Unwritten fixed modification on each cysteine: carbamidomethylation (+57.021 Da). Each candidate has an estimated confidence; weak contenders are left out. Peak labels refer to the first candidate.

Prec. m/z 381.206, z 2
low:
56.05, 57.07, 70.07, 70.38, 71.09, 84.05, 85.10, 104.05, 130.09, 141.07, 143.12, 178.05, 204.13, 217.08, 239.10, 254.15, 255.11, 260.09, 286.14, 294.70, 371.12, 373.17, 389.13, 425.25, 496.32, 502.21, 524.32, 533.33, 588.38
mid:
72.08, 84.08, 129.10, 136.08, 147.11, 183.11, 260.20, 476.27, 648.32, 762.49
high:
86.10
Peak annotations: 147.11 [y1 +K]; 260.20 [y2 +L]; 476.27 [y4 +SE]; 648.32 [y6 +GD]; 286.14 [b3 +LGD]; 373.17 [b4 +S]; 502.21 [b5 +E]; 129.10 [y1-H2O]; 130.09 [y1-NH3]; 143.12 [a2]; 217.08 [internal SE]; 260.09 [internal GDS]; 389.13 [internal GDSE]; 84.05 [Imm-E-H2O]; 84.08 [Imm-K-NH3]; 86.10 [Imm-L/I]
Assignment: LGDSELK
Confidence in the match: fairly confident
Mods: none | Monoisotopic mass: 760.3967 Da | Share of listed intensity explained: 64% | Cleavages seen: 5 of 6 | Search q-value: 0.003 | From protein: Outer membrane protein TolC (SAMN05444388_11041, A0A1M5SL23) | Position in protein: 129-135 | Taxon: Flavobacterium johnsoniae | Precursor neutral mass: 760.397 Da | Order not fixed by the main ion series: G2-D3

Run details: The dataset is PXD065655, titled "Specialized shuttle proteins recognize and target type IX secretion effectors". The analysed material came from Flavobacterium johnsoniae. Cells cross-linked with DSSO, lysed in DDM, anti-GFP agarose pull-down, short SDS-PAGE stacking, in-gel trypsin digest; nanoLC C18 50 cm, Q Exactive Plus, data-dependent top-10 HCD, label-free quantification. Sample conditions: strain: CJ1827 (streptomycin-resistant derivative of ATCC 17061); material: cell lysate; medium: Casitone Yeast Extract (CYE); extract: anti-GFP co-immunoprecipitation after DSSO cross-linking. Digestion was done with trypsin. Which instrument? Q Exactive Plus. Fragment m/z values are singly charged equivalents where a charge could be assigned, and as recorded otherwise.